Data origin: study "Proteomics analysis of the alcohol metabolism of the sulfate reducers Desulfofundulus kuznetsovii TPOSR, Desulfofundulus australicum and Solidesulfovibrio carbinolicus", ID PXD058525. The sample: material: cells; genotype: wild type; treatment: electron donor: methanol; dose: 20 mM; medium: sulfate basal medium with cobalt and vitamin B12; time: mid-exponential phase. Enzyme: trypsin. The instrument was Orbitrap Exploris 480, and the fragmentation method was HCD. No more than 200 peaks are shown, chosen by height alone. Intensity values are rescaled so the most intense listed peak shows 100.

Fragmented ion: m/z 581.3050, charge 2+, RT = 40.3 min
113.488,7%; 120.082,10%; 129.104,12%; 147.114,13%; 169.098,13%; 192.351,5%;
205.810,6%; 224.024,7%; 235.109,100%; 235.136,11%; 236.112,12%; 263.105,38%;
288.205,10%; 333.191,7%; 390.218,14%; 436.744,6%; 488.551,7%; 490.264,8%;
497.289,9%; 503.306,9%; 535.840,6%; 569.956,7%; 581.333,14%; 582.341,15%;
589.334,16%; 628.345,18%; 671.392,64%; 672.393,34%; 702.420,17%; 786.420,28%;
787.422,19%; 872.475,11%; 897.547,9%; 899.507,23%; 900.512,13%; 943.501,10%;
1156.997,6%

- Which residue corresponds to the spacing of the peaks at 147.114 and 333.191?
  A gap of 186.077 fits tryptophan (W), residue mass 186.079.

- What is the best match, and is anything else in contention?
  * DFLDPALGWK 0.99

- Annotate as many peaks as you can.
  120.082 imm F, 129.104 y1-18, 147.114 y1, 169.098 PA internal, 235.109 a2, 236.112 a2 iso1, 263.105 b2, 333.191 y2, 390.218 y3, 503.306 y4, 671.392 y6, 672.393 y6 iso1, 786.420 y7, 787.422 y7 iso1, 899.507 y8, 900.512 y8 iso1

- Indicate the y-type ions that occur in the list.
  y1, y2, y3, y4, y6, y7 and y8.

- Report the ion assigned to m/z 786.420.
  m/z 786.420 = y7; the last 7 residues (DPALGWK), charge 1+.

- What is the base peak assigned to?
  Ion a2 is the peak at m/z 235.109: the first 2 residues (DF), charge 1+, minus CO.

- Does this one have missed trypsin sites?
  It has none.